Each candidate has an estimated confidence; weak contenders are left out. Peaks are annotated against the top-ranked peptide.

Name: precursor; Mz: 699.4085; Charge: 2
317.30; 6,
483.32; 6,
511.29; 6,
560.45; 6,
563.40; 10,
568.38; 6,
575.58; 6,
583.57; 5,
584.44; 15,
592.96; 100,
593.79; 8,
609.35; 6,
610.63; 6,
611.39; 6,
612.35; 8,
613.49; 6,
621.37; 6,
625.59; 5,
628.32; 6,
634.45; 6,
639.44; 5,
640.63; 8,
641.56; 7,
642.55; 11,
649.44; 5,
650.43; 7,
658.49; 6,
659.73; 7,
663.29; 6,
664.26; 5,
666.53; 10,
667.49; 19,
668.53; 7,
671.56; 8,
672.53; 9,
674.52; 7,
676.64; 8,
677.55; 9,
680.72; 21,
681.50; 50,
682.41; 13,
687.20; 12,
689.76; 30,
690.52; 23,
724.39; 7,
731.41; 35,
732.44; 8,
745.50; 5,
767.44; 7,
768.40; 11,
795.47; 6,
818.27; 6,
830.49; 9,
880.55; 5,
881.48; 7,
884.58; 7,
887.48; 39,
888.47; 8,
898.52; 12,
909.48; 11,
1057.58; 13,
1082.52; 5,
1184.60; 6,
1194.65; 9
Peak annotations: y3 = 317.30; y6 = 560.45; y7 = 674.52; y8 = 731.41; y9 = 830.49; y10 = 887.48; y12 = 1057.58; b5 = 511.29; b6 = 568.38; b7 = 667.49; b8 = 724.39; b13 = 1194.65; y13-18^2 = 584.44; b7-18 = 649.44; b7-17 = 650.43; a5 = 483.32; a7 = 639.44; b7 13C = 668.53; y8 13C = 732.44; y10 13C = 888.47
First choice: LVQGLGVGNGSVIGK
P(correct): 99%
Other candidates: none close
Modifications: none; Calculated monoisotopic mass: 1396.8038 Da; Precursor mass error: -1.0 ppm; Bond coverage: 8 of 14; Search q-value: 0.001; Precursor neutral mass: 1396.802 Da

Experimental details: Protease: trypsin. Instrument: LTQ Orbitrap Velos; fragmentation: CID. The fragment scans are low resolution (about ±0.5 m/z).